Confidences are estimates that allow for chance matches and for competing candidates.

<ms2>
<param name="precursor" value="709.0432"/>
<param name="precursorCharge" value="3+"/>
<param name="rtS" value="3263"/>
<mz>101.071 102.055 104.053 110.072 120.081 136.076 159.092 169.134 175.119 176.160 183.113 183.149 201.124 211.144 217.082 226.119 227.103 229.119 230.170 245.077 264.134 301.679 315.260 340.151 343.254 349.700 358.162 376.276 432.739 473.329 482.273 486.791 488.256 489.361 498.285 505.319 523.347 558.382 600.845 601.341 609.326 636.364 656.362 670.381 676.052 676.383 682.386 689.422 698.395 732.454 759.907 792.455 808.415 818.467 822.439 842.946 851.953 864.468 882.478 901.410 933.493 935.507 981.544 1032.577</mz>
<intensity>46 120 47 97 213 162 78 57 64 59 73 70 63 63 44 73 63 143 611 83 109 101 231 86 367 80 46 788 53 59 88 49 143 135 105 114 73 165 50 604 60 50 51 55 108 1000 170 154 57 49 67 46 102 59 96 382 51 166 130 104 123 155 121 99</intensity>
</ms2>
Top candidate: (+229.16)-IPS(+79.97)WSGRPIWMEK(+229.16) (high, 90%) / (+229.16)-IPSWS(+79.97)GRPIWMEK(+229.16) (very low, 10%)
Molecular formula: C90[13C]8H152N21[15N]2O25PS; Calculated monoisotopic mass: 2124.0997 Da; Precursor error: +3.8 ppm; Share of listed intensity explained: 46%; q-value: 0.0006; Protein match: Serine/threonine-protein kinase D3 (Prkd3, Q8K1Y2)
Interpreted peaks under the best match: 102.055 = Imm-E, 104.053 = Imm-M, 159.092 = Imm-W, 230.170 = cleaved tag, 315.260 = a1, 343.254 = b1, 376.276 = y1, 498.285 = b7-H3PO4^2, 505.319 = y2, 636.364 = y3, 676.383 = prec-H3PO4^3, 759.907 = y10^2, 822.439 = y4, 842.946 = y12-H3PO4^2, 1032.577 = y6

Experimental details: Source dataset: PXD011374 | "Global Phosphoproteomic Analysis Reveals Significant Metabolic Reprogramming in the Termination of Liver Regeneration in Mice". The sample was taken from Mus musculus. Recorded for this sample: material: liver; extract: phosphopeptides (IMAC enrichment). Cleavage enzyme: trypsin. Peptides were fragmented with HCD and the spectra were recorded on Q Exactive Plus.